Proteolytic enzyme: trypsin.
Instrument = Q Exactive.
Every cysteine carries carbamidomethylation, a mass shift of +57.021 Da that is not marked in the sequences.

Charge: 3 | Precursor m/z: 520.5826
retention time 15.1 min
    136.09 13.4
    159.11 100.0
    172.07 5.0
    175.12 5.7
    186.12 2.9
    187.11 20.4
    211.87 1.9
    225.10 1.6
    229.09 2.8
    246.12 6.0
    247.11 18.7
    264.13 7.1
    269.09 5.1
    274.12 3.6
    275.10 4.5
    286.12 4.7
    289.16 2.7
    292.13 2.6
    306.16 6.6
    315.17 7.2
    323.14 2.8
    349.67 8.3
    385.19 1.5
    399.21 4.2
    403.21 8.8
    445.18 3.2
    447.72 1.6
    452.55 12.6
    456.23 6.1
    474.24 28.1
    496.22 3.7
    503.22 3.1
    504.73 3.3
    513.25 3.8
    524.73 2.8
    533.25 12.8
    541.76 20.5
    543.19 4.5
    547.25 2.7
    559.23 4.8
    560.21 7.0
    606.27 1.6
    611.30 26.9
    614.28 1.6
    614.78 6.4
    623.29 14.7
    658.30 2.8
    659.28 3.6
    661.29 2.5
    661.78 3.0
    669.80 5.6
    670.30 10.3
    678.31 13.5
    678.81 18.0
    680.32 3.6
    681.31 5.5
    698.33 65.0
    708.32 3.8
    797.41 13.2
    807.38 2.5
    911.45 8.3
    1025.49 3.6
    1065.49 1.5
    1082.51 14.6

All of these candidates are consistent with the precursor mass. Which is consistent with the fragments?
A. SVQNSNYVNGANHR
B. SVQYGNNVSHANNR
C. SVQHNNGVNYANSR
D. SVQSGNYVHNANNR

SVQYGNNVSHANNR, candidate B. In terms of matched b and y ions, the counts are 4 for A, 19 for B, 5 for C and 7 for D.

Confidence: 99%
Explained peaks: a2 (159.11), int. GN (172.07), y1 (175.12), b2 (187.11), int. SH (225.10), int. NN (229.09), int. QY-CO (264.13), int. GNN (286.12), y2 (289.16), int. QY (292.13), y5^2 (306.16), b3 (315.17), y6^2 (349.67), int. GNNV (385.19), y7^2 (399.21), y3 (403.21), y8-NH3^2 (447.72), y8^2 (456.23), y4 (474.24), y9-NH3^2 (504.73), y9^2 (513.25), y10-NH3^2 (533.25), y10^2 (541.76), y5 (611.30), y11-NH3^2 (614.78), y11^2 (623.29), y12-H2O^2 (678.31), y12-NH3^2 (678.81), y6-H2O (680.32), y6-NH3 (681.31), y6 (698.33), y7 (797.41), y8 (911.45), y9 (1025.49), y10-NH3 (1065.49), y10 (1082.51)